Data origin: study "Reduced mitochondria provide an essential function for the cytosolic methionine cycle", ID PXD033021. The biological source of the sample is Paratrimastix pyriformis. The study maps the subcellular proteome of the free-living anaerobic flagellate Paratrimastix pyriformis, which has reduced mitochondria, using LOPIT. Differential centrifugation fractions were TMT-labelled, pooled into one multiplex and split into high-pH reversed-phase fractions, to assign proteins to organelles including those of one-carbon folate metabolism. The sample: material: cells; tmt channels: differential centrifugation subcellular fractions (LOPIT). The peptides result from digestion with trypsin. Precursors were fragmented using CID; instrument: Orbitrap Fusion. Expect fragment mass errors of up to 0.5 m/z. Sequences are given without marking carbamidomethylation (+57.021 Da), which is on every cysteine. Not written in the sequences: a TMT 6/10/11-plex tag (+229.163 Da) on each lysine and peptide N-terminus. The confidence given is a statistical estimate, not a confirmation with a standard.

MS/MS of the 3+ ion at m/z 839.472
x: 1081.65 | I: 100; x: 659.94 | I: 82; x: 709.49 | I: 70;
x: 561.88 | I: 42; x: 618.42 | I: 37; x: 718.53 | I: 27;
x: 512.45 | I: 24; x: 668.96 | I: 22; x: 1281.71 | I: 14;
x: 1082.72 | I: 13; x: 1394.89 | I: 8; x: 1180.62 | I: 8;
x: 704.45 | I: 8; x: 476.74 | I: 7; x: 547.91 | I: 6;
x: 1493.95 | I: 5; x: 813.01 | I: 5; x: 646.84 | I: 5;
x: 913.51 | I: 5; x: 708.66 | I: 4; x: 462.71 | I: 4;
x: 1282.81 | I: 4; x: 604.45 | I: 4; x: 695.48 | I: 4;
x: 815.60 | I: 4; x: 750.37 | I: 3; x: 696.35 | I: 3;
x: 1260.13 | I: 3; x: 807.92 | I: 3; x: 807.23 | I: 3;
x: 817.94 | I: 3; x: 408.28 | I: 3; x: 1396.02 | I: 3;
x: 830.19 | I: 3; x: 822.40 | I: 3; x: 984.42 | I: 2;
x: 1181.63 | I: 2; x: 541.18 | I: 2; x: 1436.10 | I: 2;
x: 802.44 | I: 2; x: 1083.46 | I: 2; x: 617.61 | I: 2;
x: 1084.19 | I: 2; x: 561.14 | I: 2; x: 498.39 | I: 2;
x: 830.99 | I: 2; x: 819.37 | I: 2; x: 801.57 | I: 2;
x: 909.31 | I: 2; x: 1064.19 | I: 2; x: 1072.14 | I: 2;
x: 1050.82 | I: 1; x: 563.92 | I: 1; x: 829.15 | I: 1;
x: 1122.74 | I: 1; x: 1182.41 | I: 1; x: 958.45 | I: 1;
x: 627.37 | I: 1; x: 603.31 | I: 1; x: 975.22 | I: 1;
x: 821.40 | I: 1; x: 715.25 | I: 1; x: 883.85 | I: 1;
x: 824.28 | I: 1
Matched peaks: b3^2+ 408.28, b5^2+ 512.45, b6^2+ 561.88, b7^2+ 618.42, b8^2+ 668.96, b9-H2O^2+ or b15-H2O^3+ 709.49, b9^2+ 718.53, y6 750.37, b3 815.60, y7 913.51, y8 984.42, y9 1081.65, y9 iso1 1082.72, b6 1122.74, y10 1180.62, y10 iso1 1181.63, y11 1281.71, y11 iso1 1282.81, y12 1394.89, y12 iso1 1396.02, b9 1436.10, y13 1493.95
Candidates:
- KVEHAVITVPAYFNDAQR [0.99]
Chemical formula: C109[13C]8H184N28[15N]2O31
Theoretical neutral mass: 2515.3953 Da
Measured neutral mass: 2515.394 Da
Order not fixed by the main ion series: K1-E3, H4-A5, F13-R18